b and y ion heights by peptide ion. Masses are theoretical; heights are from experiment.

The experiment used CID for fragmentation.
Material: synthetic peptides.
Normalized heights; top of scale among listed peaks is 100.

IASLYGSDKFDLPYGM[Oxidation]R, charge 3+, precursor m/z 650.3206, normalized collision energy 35
(185.128,1) b2;
(272.160,4) b3;
(320.150,57) y5(2+);
(322.154,1) y2;
(376.692,7) y6(2+);
(379.176,7) y3;
(385.245,3) b4;
(434.205,1) y7(2+);
(468.245,1) b9(2+);
(507.739,3) y8(2+);
(541.779,1) b10(2+);
(542.239,16) y4;
(548.308,9) b5;
(571.787,2) y9(2+);
(599.293,18) b11(2+);
(605.329,2) b6;
(629.300,8) y10(2+);
(639.292,98) y5;
(655.835,1) b12(2+);
(672.816,6) y11(2+);
(692.361,5) b7;
(701.327,58) y12(2+);
(704.361,5) b13(2+);
(752.376,10) y6;
(782.859,69) y13(2+);
(785.893,3) b14(2+);
(807.388,2) b8;
(814.404,1) b15(2+);
(839.401,14) y14(2+);
(867.403,6) y7;
(882.917,100) y15(2+);
(887.921,1) b16(2+);
(918.435,16) y16(2+);
(935.483,3) b9;
(1014.471,3) y8;
(1082.552,2) b10;
(1142.566,1) y9;
(1197.579,13) b11;
(1257.593,1) y10;
(1310.663,18) b12;
(1401.647,1) y12

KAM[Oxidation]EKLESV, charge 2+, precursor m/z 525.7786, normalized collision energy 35
(200.139,3) b2;
(205.118,23) y2;
(334.161,3) y3;
(347.175,4) b3;
(359.202,3) b6(2+);
(423.723,39) b7(2+);
(426.213,11) y7(2+);
(447.245,8) y4;
(461.731,3) y8(2+);
(467.239,34) b8(2+);
(476.217,100) b4;
(575.340,9) y5;
(604.312,14) b5;
(704.383,9) y6;
(717.396,15) b6;
(846.439,34) b7;
(851.418,15) y7;
(922.455,37) y8;
(933.471,2) b8

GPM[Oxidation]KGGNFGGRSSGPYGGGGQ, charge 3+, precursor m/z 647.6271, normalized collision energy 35
(204.098,3) y2;
(244.120,1) b5(2+);
(261.119,2) y3;
(302.117,1) b3;
(318.141,3) y4;
(375.162,13) y5;
(403.187,1) b8(2+);
(430.212,1) b4;
(431.697,1) b9(2+);
(460.208,1) b10(2+);
(487.233,1) b5;
(511.736,1) y11(2+);
(538.226,10) y6;
(538.259,10) b11(2+);
(540.247,1) y12(2+);
(544.255,1) b6;
(568.758,2) y13(2+);
(581.775,7) b12(2+);
(625.291,18) b13(2+);
(653.802,2) b14(2+);
(658.298,1) b7;
(692.300,7) y8;
(699.313,1) y15(2+);
(727.824,1) y16(2+);
(756.335,2) y17(2+);
(779.332,3) y9;
(783.860,100) b16(2+);
(805.366,1) b8;
(812.370,43) b17(2+);
(820.382,2) y18(2+);
(840.881,40) b18(2+);
(862.388,1) b9;
(866.364,6) y10;
(869.392,59) b19(2+);
(893.900,1) y19(2+);
(897.902,85) b20(2+);
(919.409,1) b10;
(1022.465,1) y11;
(1075.510,1) b11;
(1079.486,1) y12;
(1136.508,1) y13;
(1249.574,1) b13;
(1283.576,1) y14;
(1306.596,1) b14;
(1511.662,1) y17

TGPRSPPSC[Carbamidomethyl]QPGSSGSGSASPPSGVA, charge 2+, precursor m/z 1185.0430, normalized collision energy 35
(412.230,3) b4;
(430.230,4) y5;
(499.262,9) b5;
(527.282,100) y6;
(596.315,3) b6;
(614.314,16) y7;
(655.301,1) b13(2+);
(685.352,2) y8;
(693.368,1) b7;
(698.817,1) b14(2+);
(727.328,1) b15(2+);
(770.844,1) b16(2+);
(772.384,2) y9;
(780.400,4) b8;
(799.355,1) b17(2+);
(829.405,5) y10;
(842.871,1) b18(2+);
(878.389,1) b19(2+);
(916.437,2) y11;
(921.905,2) b20(2+);
(940.431,8) b9;
(973.458,9) y12;
(1018.958,1) b22(2+);
(1057.482,1) y23(2+);
(1060.491,7) y13;
(1062.474,13) b23(2+);
(1068.489,72) b10;
(1106.008,28) y24(2+);
(1147.523,3) y14;
(1165.542,2) b11;
(1204.544,2) y15;
(1222.563,5) b12;
(1301.597,51) y16;
(1309.595,10) b13;
(1396.627,9) b14;
(1429.655,5) y17;
(1453.649,5) b15;
(1540.681,8) b16;
(1589.686,2) y18;
(1597.702,6) b17;
(1676.718,1) y19;
(1684.734,7) b18;
(1755.771,32) b19;
(1842.803,99) b20;
(1870.824,14) y21;
(1939.856,1) b21;
(1957.856,4) y22

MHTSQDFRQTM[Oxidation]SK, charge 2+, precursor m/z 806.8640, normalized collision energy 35
(234.145,2) y2;
(269.107,41) b2;
(370.154,25) b3;
(381.180,9) y3;
(424.174,1) b7(2+);
(457.186,5) b4;
(457.232,5) y7(2+);
(482.228,6) y4;
(502.224,1) b8(2+);
(566.254,2) b9(2+);
(585.245,10) b5;
(610.286,5) y5;
(616.777,5) b10(2+);
(672.814,49) y11(2+);
(690.295,17) b11(2+);
(700.272,56) b6;
(733.811,17) b12(2+);
(741.344,33) y12(2+);
(766.388,100) y6;
(847.340,11) b7;
(913.456,98) y7;
(1003.441,17) b8;
(1028.483,15) y8;
(1131.500,8) b9;
(1156.542,11) y9;
(1232.548,6) b10;
(1243.574,29) y10;
(1344.621,38) y11;
(1379.583,10) b11;
(1466.615,1) b12

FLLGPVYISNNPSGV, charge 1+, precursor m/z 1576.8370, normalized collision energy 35
(473.235,3) y5;
(528.318,1) b5;
(587.278,1) y6;
(627.386,5) b6;
(674.310,9) y7;
(787.394,23) y8;
(790.450,37) b7;
(903.534,72) b8;
(950.458,45) y9;
(990.566,14) b9;
(1049.526,2) y10;
(1104.609,20) b10;
(1146.579,28) y11;
(1203.600,73) y12;
(1218.652,100) b11;
(1315.704,5) b12;
(1316.684,33) y13;
(1402.737,15) b13;
(1429.769,4) y14;
(1459.758,26) b14

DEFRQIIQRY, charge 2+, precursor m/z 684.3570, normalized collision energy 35
(245.077,1) b2;
(338.182,3) y2;
(392.145,1) b3;
(395.198,1) b6(2+);
(451.740,1) b7(2+);
(466.241,5) y3;
(488.788,1) y7(2+);
(515.769,1) b8(2+);
(548.246,4) b4;
(562.322,100) y8(2+);
(579.325,11) y4;
(593.820,10) b9(2+);
(626.844,92) y9(2+);
(676.305,4) b5;
(692.409,4) y5;
(789.389,6) b6;
(820.468,10) y6;
(902.473,9) b7;
(976.569,1) y7;
(1030.532,5) b8;
(1186.633,1) b9